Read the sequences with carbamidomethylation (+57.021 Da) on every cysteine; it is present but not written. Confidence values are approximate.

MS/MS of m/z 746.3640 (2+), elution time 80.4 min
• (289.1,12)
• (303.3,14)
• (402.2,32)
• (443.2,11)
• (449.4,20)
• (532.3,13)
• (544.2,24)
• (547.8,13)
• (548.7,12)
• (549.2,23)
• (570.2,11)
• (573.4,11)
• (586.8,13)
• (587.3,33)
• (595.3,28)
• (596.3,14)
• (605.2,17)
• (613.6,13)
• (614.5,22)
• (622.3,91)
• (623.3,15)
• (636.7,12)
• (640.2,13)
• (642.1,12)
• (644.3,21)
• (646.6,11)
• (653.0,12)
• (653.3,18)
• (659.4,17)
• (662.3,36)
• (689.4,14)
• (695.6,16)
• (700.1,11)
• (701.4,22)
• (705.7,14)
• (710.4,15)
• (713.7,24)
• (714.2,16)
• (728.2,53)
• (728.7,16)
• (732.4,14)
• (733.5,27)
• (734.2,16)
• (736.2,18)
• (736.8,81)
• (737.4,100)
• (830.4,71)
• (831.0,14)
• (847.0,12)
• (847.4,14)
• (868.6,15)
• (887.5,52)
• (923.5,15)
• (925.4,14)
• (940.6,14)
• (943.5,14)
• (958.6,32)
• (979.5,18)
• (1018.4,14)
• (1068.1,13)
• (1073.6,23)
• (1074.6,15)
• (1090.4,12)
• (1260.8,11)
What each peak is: y4 = 402.2; y5 = 549.2; y7 = 733.5; y9 = 887.5; y10 = 958.6; y11 = 1073.6; y13²⁺ = 653.3; b6 = 605.2; b10 = 943.5; b11 = 1090.4; b13 = 1260.8; y5-NH3 = 532.3; b6-H2O = 587.3; b7-H2O or y6-H2O = 644.3; y6 or b7 = 662.3; y8 or b9 = 830.4; precursor-H2O²⁺ = 737.4; y11 isotope = 1074.6
Peptide: SVMTDAGPALM(ox)GIGR, probability 99%
PTMs: oxidation on M11 | Elemental formula: C61H106N18O21S2 | Monoisotopic mass: 1490.7221 Da | Precursor error: -5.8 ppm | Matched intensity: 39% | Bond coverage: 8 of 14 | Protein match: Plastid division protein FtsZ (AB1Y20_001386, A0AB34KD90) | Residues: 271-285 | Organism: Prymnesium parvum | Precursor neutral mass: 1490.713 Da

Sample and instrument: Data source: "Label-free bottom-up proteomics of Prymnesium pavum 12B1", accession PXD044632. The sample was obtained from Prymnesium parvum. The sample: strain: 12B1; material: lyophilized cell pellet; extract: tryptic peptides (urea/SDS lysate). Enzyme used for proteolysis: trypsin. Peptides were fragmented with CID and the spectra were recorded on Orbitrap Fusion. Expect fragment mass errors of up to 0.5 m/z.